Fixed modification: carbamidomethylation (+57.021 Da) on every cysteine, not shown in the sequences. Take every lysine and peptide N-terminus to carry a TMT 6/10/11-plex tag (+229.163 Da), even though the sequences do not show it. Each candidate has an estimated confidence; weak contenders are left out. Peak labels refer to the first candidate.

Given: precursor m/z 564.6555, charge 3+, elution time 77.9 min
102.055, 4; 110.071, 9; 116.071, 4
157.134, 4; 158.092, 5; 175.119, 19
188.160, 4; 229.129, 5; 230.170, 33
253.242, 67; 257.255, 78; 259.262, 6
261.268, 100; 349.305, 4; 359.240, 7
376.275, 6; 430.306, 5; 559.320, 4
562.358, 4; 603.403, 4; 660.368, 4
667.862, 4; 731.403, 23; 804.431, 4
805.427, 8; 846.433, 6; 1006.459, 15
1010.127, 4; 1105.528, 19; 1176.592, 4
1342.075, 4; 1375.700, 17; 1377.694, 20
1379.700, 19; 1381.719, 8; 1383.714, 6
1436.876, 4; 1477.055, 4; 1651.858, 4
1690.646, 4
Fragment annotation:
175.119 y1 +R
359.240 y3 +LA
559.320 y5 +AE
660.368 y6 +T
731.403 y7 +A
846.433 y8 +D
1006.459 y9 +C
1105.528 y10 +V
158.092 y1-NH3
229.129 y2-NH3
102.055 imm E
230.170 whole tag
Assignment: KVCDATAELAR
Certainty: very strong, 99%
Modifications: only the fixed ones; Theoretical neutral mass: 1690.9442 Da; Precursor error: +0.3 ppm; Explained intensity: 26%; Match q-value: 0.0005; From protein: Importin-5 (MGAL_10B032382, A0A8B6ET20); Species: Mytilus galloprovincialis; Precursor neutral mass: 1690.945 Da; Residues the ladder does not order: A7-E8, L9-A10

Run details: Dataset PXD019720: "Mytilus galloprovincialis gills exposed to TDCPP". The sample derives from Mytilus galloprovincialis. The protease used was trypsin. The peptides were measured on LTQ Orbitrap Elite.